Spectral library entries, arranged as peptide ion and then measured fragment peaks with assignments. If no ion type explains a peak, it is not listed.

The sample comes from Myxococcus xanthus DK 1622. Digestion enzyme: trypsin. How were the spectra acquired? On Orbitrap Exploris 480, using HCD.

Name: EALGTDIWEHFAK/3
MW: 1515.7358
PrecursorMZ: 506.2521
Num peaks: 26
256.093 347 int(GTD-H2O)
274.104 259 int(GTD)
285.134 83 int(HF)
296.161 143 b_3-H2O+
365.218 218 y_3+
387.187 144 int(LGTD)
400.694 58 y_6-NH3++
409.203 131 y_6++
414.180 52 int(EHF)
453.190 81 int(WEH)
465.745 184 y_7++
502.279 288 y_4+
523.259 227 y_8++
564.781 72 y_9-H2O++
573.783 239 y_9++
593.289 408 y_10-H2O++
602.294 703 y_10++
613.311 60 y_5-H2O+
631.321 402 y_5+
649.836 68 y_11-H2O++
650.337 77 y_11-H2O++ iso1
658.839 118 y_11++
817.399 999 y_6+
930.485 201 y_7+
1045.509 189 y_8+
1203.576 61 y_10+
Conf.: very strong

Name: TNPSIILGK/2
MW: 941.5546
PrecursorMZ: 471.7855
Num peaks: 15
280.166 57 int(PSI-H2O)
298.176 114 int(PSI)
314.207 17 int(SII)
317.219 164 y_3+
364.239 607 y_7++
411.260 136 int(PSII)
421.260 17 y_8++
430.303 116 y_4+
463.274 45 p-NH3++
524.346 77 int(PSIIL)
543.387 73 y_5+
581.364 16 int(PSIILG)
630.419 155 y_6+
709.462 31 y_7-H2O+
727.471 999 y_7+
Conf.: very strong